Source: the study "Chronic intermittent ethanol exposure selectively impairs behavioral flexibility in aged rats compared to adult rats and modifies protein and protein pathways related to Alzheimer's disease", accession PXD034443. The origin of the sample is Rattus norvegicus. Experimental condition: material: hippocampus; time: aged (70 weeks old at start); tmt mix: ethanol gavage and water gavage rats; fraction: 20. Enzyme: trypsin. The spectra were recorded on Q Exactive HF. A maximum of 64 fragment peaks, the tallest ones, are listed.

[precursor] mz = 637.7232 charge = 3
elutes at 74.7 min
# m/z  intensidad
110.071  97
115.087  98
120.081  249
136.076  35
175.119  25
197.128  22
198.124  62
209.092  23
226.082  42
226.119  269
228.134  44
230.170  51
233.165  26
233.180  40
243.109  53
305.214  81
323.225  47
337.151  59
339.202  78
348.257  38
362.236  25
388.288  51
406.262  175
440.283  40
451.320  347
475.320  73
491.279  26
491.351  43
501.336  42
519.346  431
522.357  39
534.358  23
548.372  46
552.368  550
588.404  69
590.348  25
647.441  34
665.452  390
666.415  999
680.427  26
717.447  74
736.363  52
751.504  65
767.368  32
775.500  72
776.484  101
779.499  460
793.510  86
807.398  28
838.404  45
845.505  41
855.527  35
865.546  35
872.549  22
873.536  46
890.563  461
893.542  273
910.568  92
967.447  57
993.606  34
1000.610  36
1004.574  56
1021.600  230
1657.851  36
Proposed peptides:
1. [TMTpro]-TIFINQPQLTK[TMTpro]: firm
PTMs: a TMTpro tag on the N-terminus and a TMTpro tag on K11
Chemical formula: C76[13C]14H149N17[15N]4O23
Precursor error: -0.4 ppm
Cleavages seen: 10 of 10
Measured neutral mass: 1910.148 Da
Order taken from the database: none
Fragment ions: b3 (666.415) | y2 (552.368) | y5 (890.563) | b4 (779.499) | b2 (519.346) | y3 (665.452) | y1 (451.320) | b5 (893.542) | internal QP (226.119) | F immonium (120.081) | b6 (1021.600) | b1 (406.262) | y4-NH3 (776.484) | y4 (793.510) | whole tag (305.214) | internal PQL (339.202) | y4-H2O (775.500) | a4 (751.504) | internal QP-CO (198.124) | b6-NH3 (1004.574) | internal NQ (243.109) | y5-NH3 (873.536) | internal IN (228.134) | a2 (491.351) | b2-H2O (501.336) | y6-H2O (1000.610) | a5 (865.546) | y3-H2O (647.441) | a6 (993.606) | y2-H2O (534.358) | y5-H2O (872.549)